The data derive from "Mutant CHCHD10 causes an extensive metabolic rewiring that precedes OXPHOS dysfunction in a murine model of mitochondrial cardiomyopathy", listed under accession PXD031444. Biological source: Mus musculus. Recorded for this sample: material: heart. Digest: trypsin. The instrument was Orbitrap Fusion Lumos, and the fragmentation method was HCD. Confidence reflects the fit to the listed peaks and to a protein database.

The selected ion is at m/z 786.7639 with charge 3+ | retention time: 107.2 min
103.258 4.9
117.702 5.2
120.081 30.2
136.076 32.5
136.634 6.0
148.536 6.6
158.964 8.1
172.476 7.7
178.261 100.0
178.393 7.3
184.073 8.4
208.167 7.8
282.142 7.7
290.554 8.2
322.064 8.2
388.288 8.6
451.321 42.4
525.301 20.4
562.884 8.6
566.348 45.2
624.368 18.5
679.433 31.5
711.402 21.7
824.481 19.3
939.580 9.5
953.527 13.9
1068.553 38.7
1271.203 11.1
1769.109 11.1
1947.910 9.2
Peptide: (+304.21)-GYVSLEDYTSFLIDK(+304.21) (confidence 0.99)
Modifications: a TMTpro tag on the N-terminus and a TMTpro tag on K15; Explained intensity: 58%; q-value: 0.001; Order not fixed by the main ion series: G1-Y2, Y8-S10, F11-L12
Matched peaks: 120.081 immonium F; 136.076 immonium Y; 451.321 y1; 525.301 b2; 566.348 y2; 624.368 b3; 679.433 y3; 711.402 b4; 824.481 b5; 939.580 y5; 953.527 b6; 1068.553 b7